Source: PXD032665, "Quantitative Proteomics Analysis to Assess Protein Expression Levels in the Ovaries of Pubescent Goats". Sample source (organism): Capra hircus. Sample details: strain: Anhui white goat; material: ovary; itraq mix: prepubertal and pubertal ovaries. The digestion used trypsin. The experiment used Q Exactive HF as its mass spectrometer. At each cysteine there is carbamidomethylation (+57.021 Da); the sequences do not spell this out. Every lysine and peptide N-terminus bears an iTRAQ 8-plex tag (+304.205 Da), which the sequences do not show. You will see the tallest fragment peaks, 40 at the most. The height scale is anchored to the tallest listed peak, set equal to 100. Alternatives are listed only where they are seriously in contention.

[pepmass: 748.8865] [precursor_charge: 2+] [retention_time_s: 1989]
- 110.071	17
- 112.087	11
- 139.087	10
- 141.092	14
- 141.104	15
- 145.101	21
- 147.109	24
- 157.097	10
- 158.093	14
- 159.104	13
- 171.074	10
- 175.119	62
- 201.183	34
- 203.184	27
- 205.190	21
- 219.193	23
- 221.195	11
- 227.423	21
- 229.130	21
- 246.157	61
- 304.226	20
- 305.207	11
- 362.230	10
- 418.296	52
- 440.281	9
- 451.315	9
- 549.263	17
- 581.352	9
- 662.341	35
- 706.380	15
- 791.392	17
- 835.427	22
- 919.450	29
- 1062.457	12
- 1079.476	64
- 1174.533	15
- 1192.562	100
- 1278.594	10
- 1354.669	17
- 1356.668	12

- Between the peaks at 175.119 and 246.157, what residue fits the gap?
  The peaks are 71.038 apart, matching alanine (A) with residue mass 71.037.

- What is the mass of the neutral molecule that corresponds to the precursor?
  1495.758 Da, obtained as 2 × (m/z − 1.00728).

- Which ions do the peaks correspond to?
  175.119 y1 +R, 246.157 y2 +A, 549.263 y5 +SSE, 662.341 y6 +L, 791.392 y7 +E, 919.450 y9 +GA, 1079.476 y10 +C, 418.296 b1 +L, 706.380 b4 +CGA, 835.427 b5 +E, 158.093 y1-NH3, 229.130 y2-NH3, 1062.457 y10-NH3, 112.087 R-NH3 immonium

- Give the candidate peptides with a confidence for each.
  LCGAELSSEAR
Chance of being right: 99%
Other candidates: -

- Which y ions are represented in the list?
  y1, y2, y5, y6, y7, y9 and y10.

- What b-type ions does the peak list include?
  b1, b4 and b5.